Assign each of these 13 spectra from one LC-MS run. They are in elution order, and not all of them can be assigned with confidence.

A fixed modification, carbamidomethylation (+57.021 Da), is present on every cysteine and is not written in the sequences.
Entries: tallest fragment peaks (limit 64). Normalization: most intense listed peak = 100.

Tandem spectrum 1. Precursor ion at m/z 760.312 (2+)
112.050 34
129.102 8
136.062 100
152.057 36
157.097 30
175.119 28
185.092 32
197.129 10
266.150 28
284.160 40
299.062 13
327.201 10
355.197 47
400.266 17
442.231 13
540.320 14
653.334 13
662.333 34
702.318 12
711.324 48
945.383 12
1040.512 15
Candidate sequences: {"SPVASS[Phospho]SADAS[Phospho]PKR": "40%", "SPVASSS[Phospho]ADAS[Phospho]PKR": "40%", "SPVAS[Phospho]SSADAS[Phospho]PKR": "10%"}
These differ only in where the modification sits.
Species: Caenorhabditis elegans
Interpreted peaks, assuming the first:
112.050 34 [?]
129.102 8 [?]
136.062 100 [?]
152.057 36 [?]
157.097 30 [a2]
175.119 28 [y1]
185.092 32 [b2]
197.129 10 [internal PV]
266.150 28 [b3-H2O]
284.160 40 [b3]
299.062 13 [?]
327.201 10 [a4]
355.197 47 [b4]
400.266 17 [y3]
442.231 13 [b5]
540.320 14 [y5-H3PO4]
653.334 13 [?]
662.333 34 [?]
702.318 12 [?]
711.324 48 [p-H3PO4++]
945.383 12 [?]
1040.512 15 [?]

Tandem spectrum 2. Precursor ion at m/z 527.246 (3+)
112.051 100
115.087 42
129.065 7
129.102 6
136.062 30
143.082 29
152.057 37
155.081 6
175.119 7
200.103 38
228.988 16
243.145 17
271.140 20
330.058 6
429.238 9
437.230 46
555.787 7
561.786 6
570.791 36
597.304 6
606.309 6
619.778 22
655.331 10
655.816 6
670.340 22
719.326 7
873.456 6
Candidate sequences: {"AAGAAPST[Phospho]PRTEGASR": "65%", "AAGAAPS[Phospho]TPRTEGASR": "25%"}
These differ only in where the modification sits.
Species: Caenorhabditis elegans
Interpreted peaks, assuming the first:
112.051 100 [?]
115.087 42 [a2]
129.065 7 [internal AG]
129.102 6 [?]
136.062 30 [?]
143.082 29 [b2]
152.057 37 [?]
155.081 6 [?]
175.119 7 [y1]
200.103 38 [b3]
228.988 16 [?]
243.145 17 [a4]
271.140 20 [b4]
330.058 6 [?]
429.238 9 [?]
437.230 46 [y8++]
555.787 7 [?]
561.786 6 [?]
570.791 36 [y11-H3PO4++]
597.304 6 [?]
606.309 6 [y12-H3PO4++]
619.778 22 [y11++]
655.331 10 [?]
655.816 6 [?]
670.340 22 [y14-H3PO4++]
719.326 7 [y14++]
873.456 6 [y8]

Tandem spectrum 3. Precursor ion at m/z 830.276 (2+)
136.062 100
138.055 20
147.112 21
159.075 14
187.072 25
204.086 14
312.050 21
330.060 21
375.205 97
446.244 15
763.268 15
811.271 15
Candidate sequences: {"ADGDDS[Phospho]DDDNNAPMK": "90%"}
Species: Caenorhabditis elegans
Interpreted peaks:
136.062 100 [?]
138.055 20 [?]
147.112 21 [y1]
159.075 14 [a2]
187.072 25 [b2]
204.086 14 [?]
312.050 21 [?]
330.060 21 [?]
375.205 97 [y3]
446.244 15 [y4]
763.268 15 [?]
811.271 15 [?]

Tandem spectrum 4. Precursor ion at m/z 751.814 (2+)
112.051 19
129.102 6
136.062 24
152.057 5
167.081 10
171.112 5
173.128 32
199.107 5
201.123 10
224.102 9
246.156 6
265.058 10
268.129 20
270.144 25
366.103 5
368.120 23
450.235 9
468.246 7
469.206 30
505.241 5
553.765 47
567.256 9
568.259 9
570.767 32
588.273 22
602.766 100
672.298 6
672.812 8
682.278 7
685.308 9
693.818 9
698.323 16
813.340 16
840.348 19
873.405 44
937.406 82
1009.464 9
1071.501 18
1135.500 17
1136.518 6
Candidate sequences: {"TVS[Phospho]PTPSADSM[Oxidation]ASR": "90%"}
Species: Caenorhabditis elegans
Interpreted peaks:
112.051 19 [?]
129.102 6 [?]
136.062 24 [?]
152.057 5 [?]
167.081 10 [?]
171.112 5 [internal PT-CO]
173.128 32 [a2]
199.107 5 [internal PT]
201.123 10 [b2]
224.102 9 [?]
246.156 6 [?]
265.058 10 [internal S[Phospho]P]
268.129 20 [?]
270.144 25 [b3-H3PO4]
366.103 5 [internal S[Phospho]PT]
368.120 23 [b3]
450.235 9 [?]
468.246 7 [b5-H3PO4]
469.206 30 [y9++]
505.241 5 [?]
553.765 47 [?]
567.256 9 [y5]
568.259 9 [y11++]
570.767 32 [?]
588.273 22 [?]
602.766 100 [y12-H3PO4++]
672.298 6 [?]
672.812 8 [?]
682.278 7 [y6]
685.308 9 [?]
693.818 9 [?]
698.323 16 [?]
813.340 16 [?]
840.348 19 [y8]
873.405 44 [y9-CH4SO]
937.406 82 [y9]
1009.464 9 [?]
1071.501 18 [y11-CH4SO]
1135.500 17 [y11]
1136.518 6 [?]

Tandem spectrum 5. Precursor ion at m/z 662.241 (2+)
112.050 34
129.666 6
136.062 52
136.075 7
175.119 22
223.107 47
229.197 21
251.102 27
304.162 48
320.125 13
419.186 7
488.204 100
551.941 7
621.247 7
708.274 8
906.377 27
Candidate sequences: {"SYS[Phospho]PTSSDDER": "99%"}
Species: Caenorhabditis elegans
Interpreted peaks:
112.050 34 [?]
129.666 6 [?]
136.062 52 [?]
136.075 7 [imm(Y)]
175.119 22 [y1]
223.107 47 [a2]
229.197 21 [?]
251.102 27 [b2]
304.162 48 [y2]
320.125 13 [b3-H3PO4]
419.186 7 [y3]
488.204 100 [y9-H3PO4++]
551.941 7 [?]
621.247 7 [y5]
708.274 8 [y6]
906.377 27 [y8]

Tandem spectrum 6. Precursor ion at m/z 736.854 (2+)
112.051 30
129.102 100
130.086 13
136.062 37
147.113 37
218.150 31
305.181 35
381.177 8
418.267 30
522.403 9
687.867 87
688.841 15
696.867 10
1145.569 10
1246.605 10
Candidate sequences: {"KTLNQS[Phospho]STDLSAK": "35%", "KTLNQSS[Phospho]TDLSAK": "35%", "KTLNQSST[Phospho]DLSAK": "20%", "KT[Phospho]LNQSSTDLSAK": "10%"}
These differ only in where the modification sits.
Species: Caenorhabditis elegans
Interpreted peaks, assuming the first:
112.051 30 [?]
129.102 100 [y1-H2O]
130.086 13 [y1-NH3]
136.062 37 [?]
147.113 37 [y1]
218.150 31 [y2]
305.181 35 [y3]
381.177 8 [?]
418.267 30 [y4]
522.403 9 [?]
687.867 87 [p-H3PO4++]
688.841 15 [?]
696.867 10 [?]
1145.569 10 [y11-H3PO4]
1246.605 10 [y12-H3PO4]

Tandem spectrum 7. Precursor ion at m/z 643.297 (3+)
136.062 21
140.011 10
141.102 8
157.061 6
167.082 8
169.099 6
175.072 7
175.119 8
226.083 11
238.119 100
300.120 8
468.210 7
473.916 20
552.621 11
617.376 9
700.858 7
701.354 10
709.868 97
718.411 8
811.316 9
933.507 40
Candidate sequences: {"SSS[Phospho]PAPSDSVSQTNSLKR": "70%", "SS[Phospho]SPAPSDSVSQTNSLKR": "10%", "S[Phospho]SSPAPSDSVSQTNSLKR": "5%", "other": "15%"}
These differ only in where the modification sits.
Species: Caenorhabditis elegans
Interpreted peaks, assuming the first:
136.062 21 [?]
140.011 10 [?]
141.102 8 [internal PA-CO]
157.061 6 [b2-H2O]
167.082 8 [?]
169.099 6 [internal PA]
175.072 7 [b2]
175.119 8 [y1]
226.083 11 [?]
238.119 100 [?]
300.120 8 [internal PSD]
468.210 7 [internal PAPSD]
473.916 20 [?]
552.621 11 [?]
617.376 9 [y5]
700.858 7 [y13-H2O++]
701.354 10 [y13-NH3++]
709.868 97 [y13++]
718.411 8 [y6]
811.316 9 [?]
933.507 40 [y8]

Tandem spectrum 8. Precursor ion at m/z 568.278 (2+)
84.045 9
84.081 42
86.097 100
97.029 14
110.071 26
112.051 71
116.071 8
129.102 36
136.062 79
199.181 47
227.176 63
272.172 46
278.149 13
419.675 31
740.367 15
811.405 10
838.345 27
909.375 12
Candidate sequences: {"ILAPTSNS[Phospho]PR": "75%", "ILAPTS[Phospho]NSPR": "10%", "ILAPT[Phospho]SNSPR": "5%"}
These differ only in where the modification sits.
Species: Caenorhabditis elegans
Interpreted peaks, assuming the first:
84.045 9 [?]
84.081 42 [?]
86.097 100 [imm(L/I)]
97.029 14 [?]
110.071 26 [?]
112.051 71 [?]
116.071 8 [?]
129.102 36 [?]
136.062 79 [?]
199.181 47 [a2]
227.176 63 [b2]
272.172 46 [y2]
278.149 13 [?]
419.675 31 [y7++]
740.367 15 [y7-H3PO4]
811.405 10 [y8-H3PO4]
838.345 27 [y7]
909.375 12 [y8]

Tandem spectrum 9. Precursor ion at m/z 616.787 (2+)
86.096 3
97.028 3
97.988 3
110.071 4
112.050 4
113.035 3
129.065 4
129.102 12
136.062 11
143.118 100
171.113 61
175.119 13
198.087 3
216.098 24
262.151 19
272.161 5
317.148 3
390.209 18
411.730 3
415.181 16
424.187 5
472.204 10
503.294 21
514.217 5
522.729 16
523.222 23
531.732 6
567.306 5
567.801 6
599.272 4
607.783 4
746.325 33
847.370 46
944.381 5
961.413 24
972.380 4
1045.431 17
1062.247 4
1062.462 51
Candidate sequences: {"AVTNTY[Phospho]LQSR": "99%"}
Species: Caenorhabditis elegans
Interpreted peaks:
86.096 3 [imm(L/I)]
97.028 3 [?]
97.988 3 [?]
110.071 4 [?]
112.050 4 [?]
113.035 3 [?]
129.065 4 [?]
129.102 12 [?]
136.062 11 [?]
143.118 100 [a2]
171.113 61 [b2]
175.119 13 [y1]
198.087 3 [internal TN-H2O]
216.098 24 [internal TN]
262.151 19 [y2]
272.161 5 [b3]
317.148 3 [internal TNT]
390.209 18 [y3]
411.730 3 [?]
415.181 16 [y6-H2O++]
424.187 5 [y6++]
472.204 10 [y7-H2O++]
503.294 21 [y4]
514.217 5 [?]
522.729 16 [y8-H2O++]
523.222 23 [y8-NH3++]
531.732 6 [y8++]
567.306 5 [?]
567.801 6 [p-H3PO4++]
599.272 4 [?]
607.783 4 [p-H2O++]
746.325 33 [y5]
847.370 46 [y6]
944.381 5 [y7-NH3]
961.413 24 [y7]
972.380 4 [?]
1045.431 17 [y8-NH3]
1062.247 4 [?]
1062.462 51 [y8]

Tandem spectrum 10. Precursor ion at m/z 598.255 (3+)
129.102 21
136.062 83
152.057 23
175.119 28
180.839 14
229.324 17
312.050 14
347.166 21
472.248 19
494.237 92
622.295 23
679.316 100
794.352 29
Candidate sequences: {"ISRDS[Phospho]TTGTDGGAFGDR": "35%", "ISRDSTT[Phospho]GTDGGAFGDR": "20%", "ISRDST[Phospho]TGTDGGAFGDR": "20%", "IS[Phospho]RDSTTGTDGGAFGDR": "10%", "other": "15%"}
These differ only in where the modification sits.
Species: Caenorhabditis elegans
Interpreted peaks, assuming the first:
129.102 21 [?]
136.062 83 [?]
152.057 23 [?]
175.119 28 [y1]
180.839 14 [?]
229.324 17 [?]
312.050 14 [?]
347.166 21 [y3]
472.248 19 [b4]
494.237 92 [y4]
622.295 23 [y6]
679.316 100 [y7]
794.352 29 [y8]

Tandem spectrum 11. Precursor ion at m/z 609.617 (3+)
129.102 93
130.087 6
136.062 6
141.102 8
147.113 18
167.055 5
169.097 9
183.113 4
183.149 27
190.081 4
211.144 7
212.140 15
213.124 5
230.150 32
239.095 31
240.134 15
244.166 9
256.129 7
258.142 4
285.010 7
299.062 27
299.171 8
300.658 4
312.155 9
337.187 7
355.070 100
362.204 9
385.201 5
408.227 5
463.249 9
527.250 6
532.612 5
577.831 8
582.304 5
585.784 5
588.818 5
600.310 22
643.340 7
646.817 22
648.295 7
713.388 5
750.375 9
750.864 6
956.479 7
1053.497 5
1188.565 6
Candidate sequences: {"TKS[Phospho]IETMNEIHTSQK": "55%", "TKSIET[Phospho]MNEIHTSQK": "35%", "T[Phospho]KSIETMNEIHTSQK": "5%"}
These differ only in where the modification sits.
Species: Caenorhabditis elegans
Interpreted peaks, assuming the first:
129.102 93 [y1-H2O]
130.087 6 [y1-NH3]
136.062 6 [?]
141.102 8 [?]
147.113 18 [y1]
167.055 5 [?]
169.097 9 [?]
183.113 4 [?]
183.149 27 [?]
190.081 4 [?]
211.144 7 [?]
212.140 15 [b2-H2O]
213.124 5 [b2-NH3]
230.150 32 [b2]
239.095 31 [?]
240.134 15 [?]
244.166 9 [?]
256.129 7 [?]
258.142 4 [y2-NH3]
285.010 7 [?]
299.062 27 [?]
299.171 8 [b3-H3PO4]
300.658 4 [y5++]
312.155 9 [?]
337.187 7 [?]
355.070 100 [?]
362.204 9 [y3]
385.201 5 [?]
408.227 5 [?]
463.249 9 [y4]
527.250 6 [?]
532.612 5 [?]
577.831 8 [?]
582.304 5 [y5-H2O]
585.784 5 [y10-H2O++]
588.818 5 [?]
600.310 22 [y5]
643.340 7 [?]
646.817 22 [?]
648.295 7 [?]
713.388 5 [y6]
750.375 9 [?]
750.864 6 [?]
956.479 7 [y8]
1053.497 5 [?]
1188.565 6 [y10]

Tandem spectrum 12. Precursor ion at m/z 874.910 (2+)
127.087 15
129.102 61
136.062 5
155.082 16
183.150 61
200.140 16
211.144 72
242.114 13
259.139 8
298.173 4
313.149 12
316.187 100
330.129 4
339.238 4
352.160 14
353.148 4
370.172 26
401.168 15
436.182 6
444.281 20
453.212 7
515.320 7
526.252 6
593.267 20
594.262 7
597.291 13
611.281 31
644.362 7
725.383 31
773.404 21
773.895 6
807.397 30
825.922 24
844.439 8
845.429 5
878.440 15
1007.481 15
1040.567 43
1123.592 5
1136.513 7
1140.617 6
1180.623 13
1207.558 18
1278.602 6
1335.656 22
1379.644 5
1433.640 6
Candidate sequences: {"GPSQTGT[Phospho]PVAEEAKPIS": "98%"}
Species: Caenorhabditis elegans
Interpreted peaks:
127.087 15 [a2]
129.102 61 [?]
136.062 5 [?]
155.082 16 [b2]
183.150 61 [internal PI-CO]
200.140 16 [internal AK]
211.144 72 [internal PI]
242.114 13 [b3]
259.139 8 [?]
298.173 4 [y3-H2O]
313.149 12 [internal PSQ]
316.187 100 [y3]
330.129 4 [internal AEE]
339.238 4 [internal KPI]
352.160 14 [b4-H2O]
353.148 4 [b4-NH3]
370.172 26 [b4]
401.168 15 [internal AEEA]
436.182 6 [?]
444.281 20 [y4]
453.212 7 [b5-H2O]
515.320 7 [y5]
526.252 6 [internal PVAEE]
593.267 20 [?]
594.262 7 [?]
597.291 13 [internal PVAEEA]
611.281 31 [?]
644.362 7 [y6]
725.383 31 [?]
773.404 21 [y7]
773.895 6 [?]
807.397 30 [b9-H3PO4]
825.922 24 [p-H3PO4++]
844.439 8 [y8]
845.429 5 [?]
878.440 15 [b10-H3PO4]
1007.481 15 [b11-H3PO4]
1040.567 43 [y10]
1123.592 5 [y11-H3PO4]
1136.513 7 [b12-H3PO4]
1140.617 6 [?]
1180.623 13 [y12-H3PO4]
1207.558 18 [b13-H3PO4]
1278.602 6 [y12]
1335.656 22 [b14-H3PO4]
1379.644 5 [y13]
1433.640 6 [b14]

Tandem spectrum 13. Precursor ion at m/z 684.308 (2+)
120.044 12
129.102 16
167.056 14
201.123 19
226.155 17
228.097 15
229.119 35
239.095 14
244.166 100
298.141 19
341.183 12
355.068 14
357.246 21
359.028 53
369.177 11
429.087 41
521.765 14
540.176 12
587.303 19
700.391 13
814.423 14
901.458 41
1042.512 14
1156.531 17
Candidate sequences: {"LDS[Phospho]ASNIDDLPK": "98%"}
Species: Caenorhabditis elegans
Interpreted peaks:
120.044 12 [?]
129.102 16 [y1-H2O]
167.056 14 [?]
201.123 19 [a2]
226.155 17 [y2-H2O]
228.097 15 [?]
229.119 35 [b2]
239.095 14 [?]
244.166 100 [y2]
298.141 19 [b3-H3PO4]
341.183 12 [?]
355.068 14 [?]
357.246 21 [y3]
359.028 53 [?]
369.177 11 [b4-H3PO4]
429.087 41 [?]
521.765 14 [?]
540.176 12 [?]
587.303 19 [y5]
700.391 13 [y6]
814.423 14 [y7]
901.458 41 [y8]
1042.512 14 [?]
1156.531 17 [y11-H3PO4]

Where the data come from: Species of origin: Caenorhabditis elegans. Young adult worms sonicated in PTS buffer; biotinylated proteins enriched on streptavidin agarose; reduced, alkylated, trypsin digested, detergent removed, C18 desalted. Experimental condition: material: whole animals, neuronal proteins labelled by TurboID; genotype: pkc-1(nj3) loss of function; pan-neuronal TurboID; time: young adult; extract: streptavidin-enriched proteins, phosphopeptides. Peptides were produced with trypsin as the protease. The mass spectrometer used was Q Exactive HF, with HCD as the fragmentation method.